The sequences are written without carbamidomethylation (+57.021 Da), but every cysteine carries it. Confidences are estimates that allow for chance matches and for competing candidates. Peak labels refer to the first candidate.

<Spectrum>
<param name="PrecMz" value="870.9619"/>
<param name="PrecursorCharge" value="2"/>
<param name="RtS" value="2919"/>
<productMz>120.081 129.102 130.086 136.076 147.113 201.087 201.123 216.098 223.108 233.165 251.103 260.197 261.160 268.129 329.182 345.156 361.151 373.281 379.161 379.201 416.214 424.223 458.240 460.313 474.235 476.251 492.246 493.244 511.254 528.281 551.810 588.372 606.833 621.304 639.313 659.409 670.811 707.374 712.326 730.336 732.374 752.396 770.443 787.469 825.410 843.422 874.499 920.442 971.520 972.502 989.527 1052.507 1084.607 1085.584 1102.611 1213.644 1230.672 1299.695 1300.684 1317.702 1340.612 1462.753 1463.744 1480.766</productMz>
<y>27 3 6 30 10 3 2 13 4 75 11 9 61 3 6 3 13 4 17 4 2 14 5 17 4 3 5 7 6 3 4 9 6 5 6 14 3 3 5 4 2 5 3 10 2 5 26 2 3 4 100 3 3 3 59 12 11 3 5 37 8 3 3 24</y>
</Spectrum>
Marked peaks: 989.527 y9, 233.165 a2, 261.160 b2, 1102.611 y10, 1317.702 y12, 136.076 Y immonium, 120.081 F immonium, 874.499 y8, 1480.766 y13, 379.161 int(YSQ), 460.313 y4, 424.223 b3, 659.409 y6, 361.151 int(YSQ-18), 216.098 int(SQ), 1213.644 y11-17, 1230.672 y11, 251.103 int(YS), 147.113 y1, 787.469 y7, 260.197 y2, 588.372 y5, 493.244 b4-18, 329.182 int(SQL), 639.313 b5, 511.254 b4, 606.833 y11-18^2, 130.086 y1-17, 492.246 int(IYSQ), 621.304 b5-18, 1300.684 y12-17, 752.396 b6, 972.502 y9-17, 373.281 y3, 223.108 int(YS-28), 551.810 y10^2, 971.520 y9-18, 1299.695 y12-18, 1084.607 y10-18, 129.102 y1-18, 770.443 y7-17, 1463.744 y13-18 isotope, 1462.753 y13-18, 1085.584 y10-17, 201.123 int(SL), 732.374 y13-17^2
Potential peptides:
* FIYSQLN(deam)SQAQSLIK (prob. 0.99)
PTMs: deamidation on N7 | Explained intensity: 92% | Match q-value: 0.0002 | Protein match: C4-dicarboxylase binding protein (dctP, P73589) | Location: 343-357 | Measured neutral mass: 1739.909 Da

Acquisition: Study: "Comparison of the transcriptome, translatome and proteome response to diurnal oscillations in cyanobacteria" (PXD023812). Organism(s): Synechocystis sp. PCC 6803 substr. GT-I. The sample: strain: PCC 6803 substrain GT-I; material: cells; medium: BG-11; setting: turbidostat photobioreactor, artificial day-night light regime, 7% CO2. Protease used: trypsin. Note that the data were acquired on Q Exactive HF with HCD fragmentation.